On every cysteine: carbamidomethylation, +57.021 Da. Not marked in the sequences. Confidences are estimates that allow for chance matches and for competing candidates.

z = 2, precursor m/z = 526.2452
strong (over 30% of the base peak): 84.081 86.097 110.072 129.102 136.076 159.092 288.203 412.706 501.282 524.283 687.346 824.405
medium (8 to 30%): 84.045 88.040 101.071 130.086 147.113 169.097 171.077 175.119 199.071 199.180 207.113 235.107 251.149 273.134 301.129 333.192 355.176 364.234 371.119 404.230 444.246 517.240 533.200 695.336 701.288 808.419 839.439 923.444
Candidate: QSDGYPAWK
Posterior probability: 99%
Mods: none; Formula: C48H66N12O15; Error: -1.2 ppm; Intensity explained: 39%; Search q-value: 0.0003; Observed mass: 1050.476 Da
Ion assignments:
imm Q-NH3 84.045
imm K-NH3 84.081
imm D 88.040
a1 101.071
y1-H2O 129.102
y1-NH3 130.086
imm Y 136.076
y1 147.113
imm W 159.092
b2-NH3 199.071
y2 333.192
internal PAW 355.176
b4-NH3 371.119
y3 404.230
y4 501.282
prec-H2O^2+ 517.240
b5-H2O 533.200
b7-H2O 701.288
Likely co-fragmented peptide: LLHYYSVR/2 at m/z 525.79, with y1 175.119, b3 364.234, y4 524.283, y5 687.346, y6 824.405

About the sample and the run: The biological source of the sample is Segatella baroniae B14. Protein extraction, SDS-PAGE, in-gel tryptic digest, STAGE tips; nano-LC (C18, 110 min gradient) on Q Exactive HF-X, label-free quantification with MaxQuant. The sample: strain: B14; material: cells; medium: M2-B. Cleavage enzyme: trypsin. Fragmentation was done with HCD.